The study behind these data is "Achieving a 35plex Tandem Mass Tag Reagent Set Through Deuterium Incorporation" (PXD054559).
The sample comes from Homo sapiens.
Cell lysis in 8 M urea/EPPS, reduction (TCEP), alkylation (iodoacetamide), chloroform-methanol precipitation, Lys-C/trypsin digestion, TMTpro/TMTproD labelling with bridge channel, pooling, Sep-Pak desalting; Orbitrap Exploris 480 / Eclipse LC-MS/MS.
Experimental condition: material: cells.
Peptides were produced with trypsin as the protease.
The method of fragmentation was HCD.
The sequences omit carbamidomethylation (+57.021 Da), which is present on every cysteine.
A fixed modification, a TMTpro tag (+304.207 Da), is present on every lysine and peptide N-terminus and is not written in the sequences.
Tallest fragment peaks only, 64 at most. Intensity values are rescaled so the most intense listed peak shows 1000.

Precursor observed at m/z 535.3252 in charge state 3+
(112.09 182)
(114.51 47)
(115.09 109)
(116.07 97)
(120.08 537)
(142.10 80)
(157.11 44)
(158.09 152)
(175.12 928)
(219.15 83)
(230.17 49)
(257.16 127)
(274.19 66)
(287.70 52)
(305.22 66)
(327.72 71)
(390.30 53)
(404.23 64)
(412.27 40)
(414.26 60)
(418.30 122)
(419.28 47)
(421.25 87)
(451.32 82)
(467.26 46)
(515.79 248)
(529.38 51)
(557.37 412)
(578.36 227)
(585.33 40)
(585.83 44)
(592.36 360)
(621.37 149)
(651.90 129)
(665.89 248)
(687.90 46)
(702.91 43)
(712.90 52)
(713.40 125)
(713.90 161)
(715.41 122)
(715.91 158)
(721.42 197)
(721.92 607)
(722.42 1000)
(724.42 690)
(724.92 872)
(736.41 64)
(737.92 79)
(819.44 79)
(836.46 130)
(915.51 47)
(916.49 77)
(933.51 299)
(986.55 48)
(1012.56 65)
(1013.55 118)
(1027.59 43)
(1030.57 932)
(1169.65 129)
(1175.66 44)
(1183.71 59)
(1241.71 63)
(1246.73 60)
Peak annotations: 722.42 [y6]; 1030.57 [y9]; 175.12 [y1]; 120.08 [immonium F]; 557.37 [b2-NH3]; 592.36 [b8^2]; 933.51 [y8]; 665.89 [b9^2]; 515.79 [y9^2]; 112.09 [immonium R-NH3]; 158.09 [y1-NH3]; 621.37 [y5]; 836.46 [y7]; 1169.65 [y10-NH3]; 257.16 [y2-NH3]; 418.30 [b1]; 1013.55 [y9-NH3]; 421.25 [y3]; 819.44 [y7-NH3]; 916.49 [y8-NH3]; 327.72 [b3-NH3^2]; 274.19 [y2]; 305.22 [tag ion]; 1012.56 [y9-H2O]; 404.23 [y3-NH3]; 1183.71 [b8]; 390.30 [a1]; 287.70 [b2^2]; 915.51 [y8-H2O]; 467.26 [y8^2]; 585.83 [y10-NH3^2 isotope]; 157.11 [y1-H2O]; 585.33 [y10-NH3^2]
Top candidate: LRPPNTSLFVR
Chance of being right: 0.99
Modified residues: only the fixed ones; Calculated mass: 1602.9531 Da; Precursor error: +0.4 ppm; Bonds covered: 9 of 10; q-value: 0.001; From protein: Serine/arginine-rich splicing factor 10 (SRSF10, O75494); Location: 5-15; Neutral mass: 1602.954 Da; Cleavage: one end was not made by the enzyme